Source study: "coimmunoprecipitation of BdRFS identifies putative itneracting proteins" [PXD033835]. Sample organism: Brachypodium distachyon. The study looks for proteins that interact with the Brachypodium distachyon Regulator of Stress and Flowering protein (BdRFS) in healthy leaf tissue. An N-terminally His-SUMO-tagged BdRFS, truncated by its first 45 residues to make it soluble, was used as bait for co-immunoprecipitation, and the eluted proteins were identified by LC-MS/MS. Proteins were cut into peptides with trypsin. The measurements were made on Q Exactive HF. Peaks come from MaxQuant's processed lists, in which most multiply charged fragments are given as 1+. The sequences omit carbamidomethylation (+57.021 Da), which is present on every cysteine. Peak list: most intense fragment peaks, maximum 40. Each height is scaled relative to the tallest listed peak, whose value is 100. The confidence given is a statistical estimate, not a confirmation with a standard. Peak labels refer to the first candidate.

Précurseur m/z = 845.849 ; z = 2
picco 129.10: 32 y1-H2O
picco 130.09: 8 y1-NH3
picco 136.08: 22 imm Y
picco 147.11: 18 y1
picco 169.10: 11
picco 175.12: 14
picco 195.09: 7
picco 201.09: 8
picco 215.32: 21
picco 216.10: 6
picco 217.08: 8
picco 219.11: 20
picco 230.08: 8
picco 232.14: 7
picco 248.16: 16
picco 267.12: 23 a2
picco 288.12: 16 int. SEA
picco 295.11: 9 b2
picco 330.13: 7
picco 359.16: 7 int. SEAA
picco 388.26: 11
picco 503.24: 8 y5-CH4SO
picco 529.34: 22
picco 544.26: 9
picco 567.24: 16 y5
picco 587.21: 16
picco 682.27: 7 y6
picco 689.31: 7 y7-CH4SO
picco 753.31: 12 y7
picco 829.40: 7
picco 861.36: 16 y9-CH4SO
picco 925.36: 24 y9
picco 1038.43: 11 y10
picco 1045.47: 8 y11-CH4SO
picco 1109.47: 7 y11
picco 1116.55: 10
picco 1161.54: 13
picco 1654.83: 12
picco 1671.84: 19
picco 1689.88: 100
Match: YMSEAALGDAN(+0.98)SDAM(+15.99)K - 99%
PTMs: deamidation on N11 and oxidation on M15 | Calculated mass: 1689.6862 Da | Intensity explained: 41% | Backbone bonds with an ion: 8 of 15 | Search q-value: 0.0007 | Protein: Ribulose bisphosphate carboxylase/oxygenase activase, chloroplastic (LOC100836073, I1IJ15) | Protein positions: 407-422 | Taxon: Brachypodium distachyon | Stretches of unproven order: Y1-M2, S3-A5, G8-D9, S12-M15